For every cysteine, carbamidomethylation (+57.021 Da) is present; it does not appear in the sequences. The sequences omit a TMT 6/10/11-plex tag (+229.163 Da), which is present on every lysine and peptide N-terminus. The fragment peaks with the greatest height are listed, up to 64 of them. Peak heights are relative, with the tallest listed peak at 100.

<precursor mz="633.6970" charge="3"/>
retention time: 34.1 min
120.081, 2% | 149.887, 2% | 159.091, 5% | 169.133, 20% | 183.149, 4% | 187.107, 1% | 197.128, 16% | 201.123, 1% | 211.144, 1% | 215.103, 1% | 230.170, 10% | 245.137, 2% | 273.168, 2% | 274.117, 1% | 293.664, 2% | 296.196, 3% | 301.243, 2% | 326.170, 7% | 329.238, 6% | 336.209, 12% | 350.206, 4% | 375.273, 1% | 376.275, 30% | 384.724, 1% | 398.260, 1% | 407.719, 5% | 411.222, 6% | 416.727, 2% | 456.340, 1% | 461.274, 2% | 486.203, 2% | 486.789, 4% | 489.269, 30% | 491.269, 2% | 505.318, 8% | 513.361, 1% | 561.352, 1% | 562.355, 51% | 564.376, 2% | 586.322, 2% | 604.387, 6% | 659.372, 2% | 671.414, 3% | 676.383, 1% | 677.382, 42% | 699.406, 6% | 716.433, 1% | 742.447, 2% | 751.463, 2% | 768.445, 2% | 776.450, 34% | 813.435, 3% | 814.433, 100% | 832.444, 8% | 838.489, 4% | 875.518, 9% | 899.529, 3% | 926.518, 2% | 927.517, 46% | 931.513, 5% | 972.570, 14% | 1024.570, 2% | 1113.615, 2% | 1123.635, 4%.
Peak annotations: 159.091 [imm. W]; 169.133 [internal PV-CO]; 183.149 [internal PI-CO]; 187.107 [internal VD-CO]; 197.128 [internal PV]; 211.144 [internal PI]; 215.103 [internal VD]; 230.170 [tag ion]; 273.168 [y2-NH3²⁺]; 296.196 [internal PVV]; 301.243 [a1]; 326.170 [internal PID]; 329.238 [b1]; 376.275 [y1]; 411.222 [internal PVVD]; 461.274 [a2]; 486.203 [internal CPID]; 486.789 [y6²⁺]; 489.269 [b2]; 562.355 [y2]; 586.322 [b3]; 659.372 [y3-H2O]; 671.414 [a4]; 677.382 [y3]; 699.406 [b4]; 776.450 [y4]; 814.433 [b5]; 875.518 [y5]; 927.517 [b6]; 972.570 [y6]; 1024.570 [b7]; 1123.635 [b8]
Proposed sequence: VCPIDLPVVDWK (confidence 99%)
Chemical formula: C83[13C]8H145N17[15N]2O22S | Share of listed intensity explained: 83% | Protein: NAD(P)H-quinone oxidoreductase subunit I, chloroplastic (ndhI, P56755) | Species: Arabidopsis thaliana | Precursor neutral mass: 1898.069 Da | Residues whose order the peaks leave open: none

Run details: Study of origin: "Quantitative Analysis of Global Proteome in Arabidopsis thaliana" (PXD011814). Organism of origin: Arabidopsis thaliana. Digested with trypsin. Instrument: Q Exactive; fragmentation: HCD.